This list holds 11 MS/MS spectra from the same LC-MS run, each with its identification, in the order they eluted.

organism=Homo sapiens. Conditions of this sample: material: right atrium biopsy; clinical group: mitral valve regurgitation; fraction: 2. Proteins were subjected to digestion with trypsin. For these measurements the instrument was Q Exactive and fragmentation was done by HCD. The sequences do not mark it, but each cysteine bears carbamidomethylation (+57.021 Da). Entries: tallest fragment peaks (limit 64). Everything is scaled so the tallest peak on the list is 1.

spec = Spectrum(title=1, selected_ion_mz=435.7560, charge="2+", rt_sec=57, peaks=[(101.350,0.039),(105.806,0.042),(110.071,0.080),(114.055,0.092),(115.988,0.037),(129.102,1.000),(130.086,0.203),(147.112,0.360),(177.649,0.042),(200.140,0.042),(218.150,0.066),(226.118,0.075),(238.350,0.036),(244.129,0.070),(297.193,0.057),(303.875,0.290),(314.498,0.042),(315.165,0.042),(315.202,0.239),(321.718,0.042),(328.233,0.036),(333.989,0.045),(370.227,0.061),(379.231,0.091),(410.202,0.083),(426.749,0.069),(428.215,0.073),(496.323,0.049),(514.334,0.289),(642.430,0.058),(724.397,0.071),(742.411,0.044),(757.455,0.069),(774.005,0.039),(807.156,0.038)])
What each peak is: 147.112 (y1), 218.150 (y2), 315.202 (y3), 514.334 (y5), 642.430 (y6), 321.718 (y6^2+), 757.455 (y7), 379.231 (y7^2+), 114.055 (b1), 428.215 (b4), 724.397 (b7), 129.102 (y1-18), 130.086 (y1-17), 200.140 (y2-18), 297.193 (y3-18), 370.227 (y7-18^2+), 410.202 (b4-18), 426.749 (p-18^2+), 244.129 (int(DK)), 315.165 (int(DKA)), 328.233 (int(KAK))
Match: [Acetyl]-ADKAKPAK
Conf.: 0.99
PTMs: acetylation on the N-terminus | Elemental formula: C38H67N11O12 | Precursor mass error: +0.4 ppm | Observed mass: 869.497 Da

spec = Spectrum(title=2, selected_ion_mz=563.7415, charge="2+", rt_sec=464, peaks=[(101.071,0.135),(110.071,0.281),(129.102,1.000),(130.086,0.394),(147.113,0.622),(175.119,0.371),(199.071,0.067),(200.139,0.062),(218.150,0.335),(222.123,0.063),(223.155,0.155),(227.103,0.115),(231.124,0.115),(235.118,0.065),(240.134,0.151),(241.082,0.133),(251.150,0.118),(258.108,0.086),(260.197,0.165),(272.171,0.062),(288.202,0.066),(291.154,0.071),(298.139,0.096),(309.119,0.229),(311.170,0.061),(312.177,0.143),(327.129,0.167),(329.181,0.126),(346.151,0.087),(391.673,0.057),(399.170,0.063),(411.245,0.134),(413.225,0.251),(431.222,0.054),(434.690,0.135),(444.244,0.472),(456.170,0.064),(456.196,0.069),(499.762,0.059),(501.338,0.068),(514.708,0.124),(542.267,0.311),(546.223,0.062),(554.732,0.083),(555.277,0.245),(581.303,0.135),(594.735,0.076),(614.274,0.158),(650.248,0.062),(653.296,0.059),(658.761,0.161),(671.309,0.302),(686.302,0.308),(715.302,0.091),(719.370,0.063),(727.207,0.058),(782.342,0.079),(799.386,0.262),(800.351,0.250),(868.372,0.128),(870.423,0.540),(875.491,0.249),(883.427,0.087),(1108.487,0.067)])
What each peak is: 175.119 (y1), 312.177 (y2), 413.225 (y3), 542.267 (y4), 671.309 (y5), 800.351 (y6), 199.071 (b2), 327.129 (b3), 456.170 (b4), 653.296 (y5-18), 782.342 (y6-18), 391.673 (y6-18^2+), 456.196 (y7-17^2+), 309.119 (b3-18), 554.732 (p-18^2+), 101.071 (imm. Q), 110.071 (imm. H)
Match: [Gln->pyro-Glu]-QSQEEETHR
Conf.: 0.99
PTMs: cyclisation to pyroglutamate on the N-terminus | Elemental formula: C44H67N15O20 | Precursor mass error: -0.2 ppm | Observed mass: 1125.468 Da

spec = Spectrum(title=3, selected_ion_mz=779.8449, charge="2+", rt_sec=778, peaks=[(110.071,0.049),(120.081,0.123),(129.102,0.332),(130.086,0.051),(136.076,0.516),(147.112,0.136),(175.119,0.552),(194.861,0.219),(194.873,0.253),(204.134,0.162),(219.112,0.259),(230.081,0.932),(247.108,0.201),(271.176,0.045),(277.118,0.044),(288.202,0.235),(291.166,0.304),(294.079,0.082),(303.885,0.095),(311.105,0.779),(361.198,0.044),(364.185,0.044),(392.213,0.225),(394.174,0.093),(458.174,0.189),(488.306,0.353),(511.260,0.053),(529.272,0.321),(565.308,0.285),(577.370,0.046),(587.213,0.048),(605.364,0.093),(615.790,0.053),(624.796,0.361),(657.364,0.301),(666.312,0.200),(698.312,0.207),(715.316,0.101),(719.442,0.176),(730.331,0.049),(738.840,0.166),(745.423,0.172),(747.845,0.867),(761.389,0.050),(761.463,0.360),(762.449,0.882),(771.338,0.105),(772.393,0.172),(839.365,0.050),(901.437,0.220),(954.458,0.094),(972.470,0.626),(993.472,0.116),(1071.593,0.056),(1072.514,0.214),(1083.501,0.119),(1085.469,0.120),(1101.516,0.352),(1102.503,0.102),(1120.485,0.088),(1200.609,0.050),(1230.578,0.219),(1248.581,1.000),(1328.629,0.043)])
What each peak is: 147.112 (y1), 204.134 (y2), 291.166 (y3), 392.213 (y4), 529.272 (y5), 657.364 (y6), 772.393 (y7), 901.437 (y8), 972.470 (y9), 1101.516 (y10), 1248.581 (y11), 624.796 (y11^2+), 698.312 (y12^2+), 311.105 (b2), 458.174 (b3), 587.213 (b4), 129.102 (y1-18), 130.086 (y1-17), 511.260 (y5-18), 954.458 (y9-18), 1083.501 (y10-18), 1230.578 (y11-18), 615.790 (y11-18^2+), 666.312 (y12-64^2+), 247.108 (b2-64), 394.174 (b3-64), 747.845 (p-64^2+), 277.118 (int(FE)), 110.071 (imm. H), 120.081 (imm. F), 136.076 (imm. Y)
Match: YM[Oxidation]FEAEDKHTSGK
Conf.: 0.99
PTMs: oxidation on M2 | Elemental formula: C67H99N17O24S | Precursor mass error: -1.1 ppm | Observed mass: 1557.675 Da

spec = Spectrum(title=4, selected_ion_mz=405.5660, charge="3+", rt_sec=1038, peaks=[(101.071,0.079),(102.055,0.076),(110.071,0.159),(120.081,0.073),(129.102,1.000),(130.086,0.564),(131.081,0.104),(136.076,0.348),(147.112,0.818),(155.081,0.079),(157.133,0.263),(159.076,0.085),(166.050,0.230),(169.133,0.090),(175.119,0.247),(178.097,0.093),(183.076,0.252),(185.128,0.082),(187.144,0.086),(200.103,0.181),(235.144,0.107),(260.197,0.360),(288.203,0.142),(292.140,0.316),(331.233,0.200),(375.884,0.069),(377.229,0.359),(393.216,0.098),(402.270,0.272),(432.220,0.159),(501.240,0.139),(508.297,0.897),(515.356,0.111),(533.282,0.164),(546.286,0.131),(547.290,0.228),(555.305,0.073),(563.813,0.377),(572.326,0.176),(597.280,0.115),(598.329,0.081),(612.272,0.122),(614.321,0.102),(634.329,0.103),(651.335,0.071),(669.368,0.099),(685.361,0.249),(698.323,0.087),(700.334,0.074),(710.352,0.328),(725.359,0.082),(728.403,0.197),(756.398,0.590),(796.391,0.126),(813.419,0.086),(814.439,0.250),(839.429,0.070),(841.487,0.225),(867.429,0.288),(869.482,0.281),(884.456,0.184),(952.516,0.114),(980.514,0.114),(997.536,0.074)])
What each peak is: 147.112 (y1), 260.197 (y2), 331.233 (y3), 402.270 (y4), 515.356 (y5), 508.297 (y9^2+), 572.326 (y10^2+), 200.103 (b2), 700.334 (b6), 813.419 (b7), 884.456 (b8), 129.102 (y1-18), 130.086 (y1-17), 563.813 (y10-17^2+), 183.076 (b2-17), 796.391 (b7-17), 867.429 (b8-17), 501.240 (int(QSRE)), 101.071 (imm. Q), 102.055 (imm. E)
Match: AQSREQLAALK
Conf.: 0.99
PTMs: none | Elemental formula: C51H91N17O17 | Precursor mass error: -1.4 ppm | Observed mass: 1213.676 Da

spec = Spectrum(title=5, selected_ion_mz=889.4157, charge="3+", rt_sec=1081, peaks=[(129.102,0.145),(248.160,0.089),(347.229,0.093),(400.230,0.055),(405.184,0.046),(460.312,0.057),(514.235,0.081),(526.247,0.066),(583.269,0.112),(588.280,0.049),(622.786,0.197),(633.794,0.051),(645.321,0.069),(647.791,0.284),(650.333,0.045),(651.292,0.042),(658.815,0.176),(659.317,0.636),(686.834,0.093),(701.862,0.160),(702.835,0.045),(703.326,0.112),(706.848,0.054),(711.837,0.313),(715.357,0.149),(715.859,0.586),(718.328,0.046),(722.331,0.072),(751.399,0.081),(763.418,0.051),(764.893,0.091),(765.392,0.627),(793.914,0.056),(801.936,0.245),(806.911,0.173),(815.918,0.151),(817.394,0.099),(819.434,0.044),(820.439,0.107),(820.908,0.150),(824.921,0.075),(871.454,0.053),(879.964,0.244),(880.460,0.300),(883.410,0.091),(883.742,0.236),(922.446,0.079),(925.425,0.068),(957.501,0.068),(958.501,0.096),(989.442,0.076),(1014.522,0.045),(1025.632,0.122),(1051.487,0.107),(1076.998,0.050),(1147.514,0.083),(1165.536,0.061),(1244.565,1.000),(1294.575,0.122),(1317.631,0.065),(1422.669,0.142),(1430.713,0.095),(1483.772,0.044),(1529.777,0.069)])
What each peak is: 400.230 (y4), 718.328 (y7), 817.394 (y8), 989.442 (y10), 1147.514 (y12), 1244.565 (y13), 622.786 (y13^2+), 686.834 (y14^2+), 1076.998 (y21^2+), 514.235 (b5), 651.292 (b6), 722.331 (b7), 405.184 (b8^2+), 922.446 (b9), 1051.487 (b10), 526.247 (b10^2+), 1165.536 (b11), 583.269 (b11^2+), 1294.575 (b12), 647.791 (b12^2+), 1422.669 (b13), 711.837 (b13^2+), 925.425 (b18^2+), 702.835 (b13-18^2+), 703.326 (b13-17^2+), 883.410 (p-18^3+), 883.742 (p-17^3+)
Match: NARGDHASLENEKPGTGDVCSAPAGR
Conf.: 0.99
PTMs: only the fixed ones | Elemental formula: C106H172N38O41S | Precursor mass error: -0.4 ppm | Observed mass: 2665.225 Da
Probable co-eluting peptide: HRVQELGHGCAALVTK [z=2] - 248.160 (y2), 347.229 (y3), 460.312 (y4), 650.333 (b5), 763.418 (b6), 819.434 (y8), 820.439 (b7), 957.501 (b8), 1014.522 (b9)

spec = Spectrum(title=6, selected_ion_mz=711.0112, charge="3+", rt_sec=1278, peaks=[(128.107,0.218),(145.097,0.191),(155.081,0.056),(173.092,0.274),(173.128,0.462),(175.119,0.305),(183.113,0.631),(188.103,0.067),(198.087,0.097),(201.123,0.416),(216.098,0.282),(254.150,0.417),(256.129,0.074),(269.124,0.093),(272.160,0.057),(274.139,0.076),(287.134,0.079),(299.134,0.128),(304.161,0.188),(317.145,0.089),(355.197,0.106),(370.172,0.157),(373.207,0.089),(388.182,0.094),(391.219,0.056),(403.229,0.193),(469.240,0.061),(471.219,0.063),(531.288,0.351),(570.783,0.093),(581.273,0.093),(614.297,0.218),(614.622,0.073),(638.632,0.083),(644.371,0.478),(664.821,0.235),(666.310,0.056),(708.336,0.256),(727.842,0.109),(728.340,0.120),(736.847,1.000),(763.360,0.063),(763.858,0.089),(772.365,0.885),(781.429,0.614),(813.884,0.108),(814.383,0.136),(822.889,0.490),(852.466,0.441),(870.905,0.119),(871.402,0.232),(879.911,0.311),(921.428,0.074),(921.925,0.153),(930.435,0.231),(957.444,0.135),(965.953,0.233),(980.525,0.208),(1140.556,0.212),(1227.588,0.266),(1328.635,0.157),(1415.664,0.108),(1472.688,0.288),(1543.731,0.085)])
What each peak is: 175.119 (y1), 304.161 (y2), 403.229 (y3), 531.288 (y4), 644.371 (y5), 781.429 (y6), 391.219 (y6^2+), 852.466 (y7), 980.525 (y8), 1140.556 (y9), 570.783 (y9^2+), 1227.588 (y10), 614.297 (y10^2+), 1328.635 (y11), 664.821 (y11^2+), 1415.664 (y12), 708.336 (y12^2+), 1472.688 (y13), 736.847 (y13^2+), 1543.731 (y14), 772.365 (y14^2+), 822.889 (y15^2+), 879.911 (y16^2+), 930.435 (y17^2+), 965.953 (y18^2+), 201.123 (b2), 272.160 (b3), 373.207 (b4), 287.134 (y2-17), 727.842 (y13-18^2+), 728.340 (y13-17^2+), 763.360 (y14-18^2+), 763.858 (y14-17^2+), 813.884 (y15-18^2+), 814.383 (y15-17^2+), 870.905 (y16-18^2+), 871.402 (y16-17^2+), 921.428 (y17-18^2+), 921.925 (y17-17^2+), 957.444 (y18-17^2+), 183.113 (b2-18), 254.150 (b3-18), 355.197 (b4-18), 469.240 (b5-18), 173.128 (a2), 145.097 (int(TA-28)), 155.081 (int(TA-18)), 173.092 (int(TA)), 188.103 (int(TN-28)), 198.087 (int(TN-18)), 216.098 (int(TN)), 256.129 (int(TAT-18)), 274.139 (int(TAT)), 299.134 (int(TNT-18)), 317.145 (int(TNT)), 388.182 (int(TATN))
Match: VTATNTAGSTSCQAHLQVER
Conf.: 0.99
PTMs: only the fixed ones | Elemental formula: C85H143N29O33S | Precursor mass error: -0.3 ppm | Observed mass: 2130.012 Da

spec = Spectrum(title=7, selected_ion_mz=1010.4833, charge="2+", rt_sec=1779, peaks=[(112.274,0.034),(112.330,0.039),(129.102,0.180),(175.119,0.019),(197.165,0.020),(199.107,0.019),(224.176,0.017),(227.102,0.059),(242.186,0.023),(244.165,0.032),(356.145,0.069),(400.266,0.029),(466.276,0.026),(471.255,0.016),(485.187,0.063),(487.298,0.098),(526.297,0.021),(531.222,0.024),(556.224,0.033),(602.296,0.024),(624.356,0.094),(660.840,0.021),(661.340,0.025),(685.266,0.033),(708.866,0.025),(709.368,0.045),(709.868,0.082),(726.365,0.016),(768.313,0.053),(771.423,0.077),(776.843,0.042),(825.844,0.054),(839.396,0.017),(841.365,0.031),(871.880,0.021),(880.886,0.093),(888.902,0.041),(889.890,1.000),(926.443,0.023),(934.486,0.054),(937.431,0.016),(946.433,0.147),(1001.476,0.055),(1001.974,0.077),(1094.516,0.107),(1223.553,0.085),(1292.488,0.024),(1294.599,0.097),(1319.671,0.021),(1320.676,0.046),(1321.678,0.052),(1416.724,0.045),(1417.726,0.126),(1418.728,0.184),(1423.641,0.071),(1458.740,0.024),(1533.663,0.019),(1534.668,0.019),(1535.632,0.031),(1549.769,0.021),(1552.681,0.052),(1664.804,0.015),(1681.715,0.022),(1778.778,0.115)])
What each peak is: 244.165 (y2), 400.266 (y3), 487.298 (y4), 624.356 (y5), 771.423 (y6), 934.486 (y7), 1094.516 (y8), 1223.553 (y9), 1294.599 (y10), 1423.641 (y11), 1552.681 (y12), 776.843 (y12^2+), 1681.715 (y13), 841.365 (y13^2+), 1778.778 (y14), 889.890 (y14^2+), 946.433 (y15^2+), 242.186 (b2), 726.365 (b6), 926.443 (b8), 1533.663 (b12), 888.902 (b14^2+), 937.431 (b15^2+), 129.102 (y1-18), 1534.668 (y12-18), 880.886 (y14-18^2+), 224.176 (b2-18), 1001.476 (p-18^2+), 1001.974 (p-17^2+), 199.107 (int(PE-28)), 227.102 (int(PE)), 356.145 (int(PEE)), 485.187 (int(PEEE)), 556.224 (int(PEEEA)), 685.266 (int(PEEEAE))
Match: KLPEEEAECYFHSRPK
Conf.: 0.99
PTMs: only the fixed ones | Elemental formula: C89H134N24O28S | Precursor mass error: +0.0 ppm | Observed mass: 2018.952 Da

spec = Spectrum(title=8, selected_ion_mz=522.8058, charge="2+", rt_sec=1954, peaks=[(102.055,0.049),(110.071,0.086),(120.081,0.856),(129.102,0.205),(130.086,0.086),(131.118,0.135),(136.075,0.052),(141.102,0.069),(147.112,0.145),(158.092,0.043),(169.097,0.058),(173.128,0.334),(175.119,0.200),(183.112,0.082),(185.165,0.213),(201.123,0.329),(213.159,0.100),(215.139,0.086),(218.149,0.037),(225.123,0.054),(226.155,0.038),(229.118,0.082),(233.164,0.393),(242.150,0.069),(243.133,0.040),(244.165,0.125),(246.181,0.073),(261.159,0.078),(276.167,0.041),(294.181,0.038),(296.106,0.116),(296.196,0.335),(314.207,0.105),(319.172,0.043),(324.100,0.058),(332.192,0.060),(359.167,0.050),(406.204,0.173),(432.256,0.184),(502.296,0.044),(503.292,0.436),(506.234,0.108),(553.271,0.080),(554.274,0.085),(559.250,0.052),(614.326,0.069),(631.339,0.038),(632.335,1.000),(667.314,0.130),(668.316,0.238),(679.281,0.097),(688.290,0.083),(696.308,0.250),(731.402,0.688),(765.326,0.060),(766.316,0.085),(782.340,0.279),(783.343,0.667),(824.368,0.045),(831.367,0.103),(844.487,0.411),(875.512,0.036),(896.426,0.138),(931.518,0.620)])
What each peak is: 175.119 (y1), 276.167 (y2), 432.256 (y4), 503.292 (y5), 632.335 (y6), 731.402 (y7), 844.487 (y8), 931.518 (y9), 201.123 (b2), 314.207 (b3), 158.092 (y1-17), 614.326 (y6-18), 183.112 (b2-18), 296.196 (b3-18), 173.128 (a2), 185.165 (int(LV-28)), 213.159 (int(LV)), 229.118 (int(VE)), 102.055 (imm. E)
Match: ISLVEAGVTR
Conf.: 0.99
PTMs: none | Elemental formula: C45H81N13O15 | Precursor mass error: -0.4 ppm | Observed mass: 1043.597 Da

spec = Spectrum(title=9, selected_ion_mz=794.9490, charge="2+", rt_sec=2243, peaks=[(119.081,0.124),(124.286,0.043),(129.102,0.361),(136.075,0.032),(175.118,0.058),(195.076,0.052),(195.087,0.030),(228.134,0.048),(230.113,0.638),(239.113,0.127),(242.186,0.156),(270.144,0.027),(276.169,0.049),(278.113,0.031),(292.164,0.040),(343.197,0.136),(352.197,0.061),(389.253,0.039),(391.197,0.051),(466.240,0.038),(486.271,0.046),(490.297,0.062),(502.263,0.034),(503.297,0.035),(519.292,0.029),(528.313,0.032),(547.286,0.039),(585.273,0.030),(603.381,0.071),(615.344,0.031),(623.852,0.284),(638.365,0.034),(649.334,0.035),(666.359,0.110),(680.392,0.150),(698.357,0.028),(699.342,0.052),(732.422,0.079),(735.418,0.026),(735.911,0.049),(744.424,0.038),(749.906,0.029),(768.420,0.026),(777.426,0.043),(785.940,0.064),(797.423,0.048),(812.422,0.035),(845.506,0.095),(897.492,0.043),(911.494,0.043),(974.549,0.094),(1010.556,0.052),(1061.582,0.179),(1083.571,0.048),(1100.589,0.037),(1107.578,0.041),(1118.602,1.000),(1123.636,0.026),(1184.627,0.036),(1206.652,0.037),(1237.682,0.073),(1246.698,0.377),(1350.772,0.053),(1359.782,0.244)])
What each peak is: 175.118 (y1), 276.169 (y2), 389.253 (y3), 490.297 (y4), 603.381 (y5), 732.422 (y6), 845.506 (y7), 974.549 (y8), 1061.582 (y9), 1118.602 (y10), 1246.698 (y11), 623.852 (y11^2+), 1359.782 (y12), 680.392 (y12^2+), 744.424 (y13^2+), 230.113 (b2), 343.197 (b3), 528.313 (b5), 615.344 (b6), 1100.589 (y10-18), 735.418 (y13-18^2+), 735.911 (y13-17^2+), 785.940 (p-18^2+), 242.186 (int(LK))
Match: TQLKGSELEITLTR
Conf.: 0.99
PTMs: none | Elemental formula: C68H121N19O24 | Precursor mass error: +0.2 ppm | Observed mass: 1587.883 Da

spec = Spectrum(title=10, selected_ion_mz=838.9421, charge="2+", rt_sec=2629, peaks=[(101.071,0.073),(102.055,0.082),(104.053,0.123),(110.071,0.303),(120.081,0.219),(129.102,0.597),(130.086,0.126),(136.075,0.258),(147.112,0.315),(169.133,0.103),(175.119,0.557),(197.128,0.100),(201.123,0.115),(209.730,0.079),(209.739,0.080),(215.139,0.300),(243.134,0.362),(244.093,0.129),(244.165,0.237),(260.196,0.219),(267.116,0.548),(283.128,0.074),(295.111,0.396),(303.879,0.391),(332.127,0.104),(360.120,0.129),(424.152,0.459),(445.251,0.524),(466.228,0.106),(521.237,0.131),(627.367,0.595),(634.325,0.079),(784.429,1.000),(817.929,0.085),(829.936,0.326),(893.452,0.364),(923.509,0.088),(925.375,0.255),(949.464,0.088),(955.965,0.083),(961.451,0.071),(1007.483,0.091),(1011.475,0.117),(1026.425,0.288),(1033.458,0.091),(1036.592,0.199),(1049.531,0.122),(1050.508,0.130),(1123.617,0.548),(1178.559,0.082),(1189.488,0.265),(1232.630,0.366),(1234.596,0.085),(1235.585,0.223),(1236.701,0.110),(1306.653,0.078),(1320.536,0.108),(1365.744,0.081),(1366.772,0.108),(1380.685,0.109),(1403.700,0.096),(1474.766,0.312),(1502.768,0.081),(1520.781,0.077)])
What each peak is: 175.119 (y1), 445.251 (y4), 784.429 (y7), 627.367 (y11^2+), 295.111 (b2), 424.152 (b3), 893.452 (b7), 1232.630 (b10), 1403.700 (b12), 1502.768 (b13), 923.509 (y8-17), 1036.592 (y9-17), 1123.617 (y10-17), 1236.701 (y11-17), 1365.744 (y12-17), 267.116 (a2), 1474.766 (a13), 829.936 (p-18^2+), 201.123 (int(LS)), 215.139 (int(EL-28)), 243.134 (int(EL)), 102.055 (imm. E), 104.053 (imm. M), 136.075 (imm. Y)
Match: MYELSLRPIEGNVR
Conf.: 0.90
PTMs: none | Elemental formula: C73H121N21O22S | Precursor mass error: -1.1 ppm | Observed mass: 1675.870 Da

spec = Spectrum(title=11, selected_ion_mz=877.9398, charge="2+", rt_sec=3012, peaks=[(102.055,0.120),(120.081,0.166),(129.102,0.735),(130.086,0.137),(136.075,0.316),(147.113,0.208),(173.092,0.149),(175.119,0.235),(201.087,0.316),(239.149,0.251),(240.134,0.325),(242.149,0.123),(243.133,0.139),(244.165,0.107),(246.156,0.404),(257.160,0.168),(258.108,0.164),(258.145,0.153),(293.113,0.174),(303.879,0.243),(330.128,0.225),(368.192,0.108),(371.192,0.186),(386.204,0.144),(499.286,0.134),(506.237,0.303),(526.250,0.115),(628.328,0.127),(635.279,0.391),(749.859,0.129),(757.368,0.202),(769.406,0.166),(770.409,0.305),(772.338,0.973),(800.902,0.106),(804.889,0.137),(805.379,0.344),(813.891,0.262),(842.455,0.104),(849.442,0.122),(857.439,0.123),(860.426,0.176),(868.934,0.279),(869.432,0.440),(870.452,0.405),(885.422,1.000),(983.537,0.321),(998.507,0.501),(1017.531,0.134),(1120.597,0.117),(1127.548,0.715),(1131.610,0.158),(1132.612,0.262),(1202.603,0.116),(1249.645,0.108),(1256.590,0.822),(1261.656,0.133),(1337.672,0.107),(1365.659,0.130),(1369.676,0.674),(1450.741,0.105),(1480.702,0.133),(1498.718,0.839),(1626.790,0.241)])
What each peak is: 175.119 (y1), 246.156 (y2), 506.237 (y4), 635.279 (y5), 772.338 (y6), 885.422 (y7), 998.507 (y8), 1127.548 (y9), 1256.590 (y10), 1369.676 (y11), 1498.718 (y12), 749.859 (y12^2+), 813.891 (y13^2+), 257.160 (b2), 386.204 (b3), 499.286 (b4), 628.328 (b5), 757.368 (b6), 870.452 (b7), 983.537 (b8), 1120.597 (b9), 1249.645 (b10), 1480.702 (y12-18), 804.889 (y13-18^2+), 805.379 (y13-17^2+), 239.149 (b2-18), 240.134 (b2-17), 368.192 (b3-18), 842.455 (a7), 868.934 (p-18^2+), 869.432 (p-17^2+), 173.092 (int(EA-28)), 201.087 (int(EA)), 243.133 (int(EL)), 258.108 (int(QE)), 371.192 (int(QEL)), 102.055 (imm. E)
Match: KQELEEILHEMEAR
Conf.: 0.99
PTMs: none | Elemental formula: C74H123N21O26S | Precursor mass error: -1.0 ppm | Observed mass: 1753.865 Da